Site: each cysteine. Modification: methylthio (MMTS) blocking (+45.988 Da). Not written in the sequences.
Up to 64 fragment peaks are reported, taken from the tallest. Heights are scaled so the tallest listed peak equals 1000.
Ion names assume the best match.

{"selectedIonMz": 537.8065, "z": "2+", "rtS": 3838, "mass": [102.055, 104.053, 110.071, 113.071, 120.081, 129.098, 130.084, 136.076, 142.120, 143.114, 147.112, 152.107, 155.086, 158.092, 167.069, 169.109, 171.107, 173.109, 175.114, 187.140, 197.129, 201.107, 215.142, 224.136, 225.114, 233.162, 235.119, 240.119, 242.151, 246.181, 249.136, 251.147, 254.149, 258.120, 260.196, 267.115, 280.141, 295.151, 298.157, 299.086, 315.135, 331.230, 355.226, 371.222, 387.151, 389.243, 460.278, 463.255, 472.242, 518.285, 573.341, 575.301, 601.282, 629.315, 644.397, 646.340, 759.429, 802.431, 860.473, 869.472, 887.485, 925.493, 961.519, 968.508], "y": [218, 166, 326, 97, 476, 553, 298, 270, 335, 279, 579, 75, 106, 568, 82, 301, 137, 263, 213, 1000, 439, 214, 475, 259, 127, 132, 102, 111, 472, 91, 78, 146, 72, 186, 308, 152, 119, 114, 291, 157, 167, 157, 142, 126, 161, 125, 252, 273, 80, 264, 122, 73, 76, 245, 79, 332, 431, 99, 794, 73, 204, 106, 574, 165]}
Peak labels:
147.112,y1
260.196,y2
389.243,y3
518.285,y4
646.340,y5
759.429,y6
860.473,y7
961.519,y8
215.142,b2
371.222,y3-H2O
629.315,y5-NH3
197.129,b2-H2O
387.151,internal QEE
472.242,internal TLQE
102.055,imm(E)
Suggested sequence: ITTLQEELK
Confidence: high, 99%
Lower-ranked matches: none close
Mods: none | Theoretical neutral mass: 1073.5968 Da | Matched intensity: 33% | Cleavages seen: 8 of 8 | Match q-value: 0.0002

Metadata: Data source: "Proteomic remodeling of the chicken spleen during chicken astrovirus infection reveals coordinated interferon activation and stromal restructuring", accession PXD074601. Derived from Gallus gallus. Recorded for this sample: strain: specific-pathogen-free White Leghorn; material: spleen; time: 4 days post-infection. Proteolytic enzyme: trypsin. Analysis was carried out on Q Exactive.